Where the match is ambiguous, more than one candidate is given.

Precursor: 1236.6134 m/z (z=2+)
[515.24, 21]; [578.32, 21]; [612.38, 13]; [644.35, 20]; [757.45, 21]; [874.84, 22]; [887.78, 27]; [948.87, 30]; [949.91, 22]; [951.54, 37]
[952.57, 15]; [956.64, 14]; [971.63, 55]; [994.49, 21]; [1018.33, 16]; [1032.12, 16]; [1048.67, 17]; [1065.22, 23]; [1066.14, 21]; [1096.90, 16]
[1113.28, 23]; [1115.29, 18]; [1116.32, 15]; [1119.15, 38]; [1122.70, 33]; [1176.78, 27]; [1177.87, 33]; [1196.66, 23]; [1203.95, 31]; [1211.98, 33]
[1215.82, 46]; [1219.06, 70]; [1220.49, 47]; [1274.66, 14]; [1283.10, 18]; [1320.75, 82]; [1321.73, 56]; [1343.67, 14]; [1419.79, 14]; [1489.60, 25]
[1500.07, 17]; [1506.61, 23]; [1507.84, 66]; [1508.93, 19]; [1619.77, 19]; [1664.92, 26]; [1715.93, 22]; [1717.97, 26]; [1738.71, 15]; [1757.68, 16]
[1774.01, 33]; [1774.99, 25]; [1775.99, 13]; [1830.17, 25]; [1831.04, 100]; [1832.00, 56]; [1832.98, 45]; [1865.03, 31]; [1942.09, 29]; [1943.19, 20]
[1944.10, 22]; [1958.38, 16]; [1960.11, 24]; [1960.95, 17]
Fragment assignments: 515.24 (y5) | 644.35 (y6 +E) | 757.45 (y7 +L) | 951.54 (y9 +GH) | 1176.78 (y11 +PQ) | 1320.75 (y13 +SG) | 1419.79 (y14 +V) | 1619.77 (y16 +LS) | 1774.01 (y18 +PG) | 887.78 (y18++) | 1831.04 (y19 +G) | 1065.22 (y22++ +GLQ) | 1715.93 (b19) | 1942.09 (y20-NH3) | 952.57 (y9 M+1) | 1321.73 (y13 M+1) | 1774.99 (y18 M+1) | 1832.00 (y19 M+1) | 1943.19 (y20-NH3 M+1)
Peptide call: GGQTGLQGPGLSVSGPQGHLESESGK[Label:13C(6)15N(2)]
ID confidence: 99%
Other possibilities: none found
Mods: a heavy SILAC label on K26
Formula: C96[13C]6H166N30[15N]2O39
Precursor mass error: -0.4 ppm
Backbone bonds with an ion: 11 of 25
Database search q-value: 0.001

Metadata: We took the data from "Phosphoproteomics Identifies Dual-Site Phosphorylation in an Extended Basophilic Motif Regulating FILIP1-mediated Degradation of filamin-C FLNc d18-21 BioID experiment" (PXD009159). The sample analysed here came from Mus musculus. Sample details: strain: C2; material: myotubes; treatment: electrical pulse stimulation 4 h; time: differentiation day 4; extract: streptavidin pull-down of biotinylated proteins; mixed conditions: BirA* control, BirA*-FLNc d18-21 with biotin, BirA*-FLNc d18-21 without biotin. Protein digestion was performed with trypsin. What were the spectra measured on? LTQ Orbitrap Elite. The fragment scans are low resolution (about ±0.5 m/z).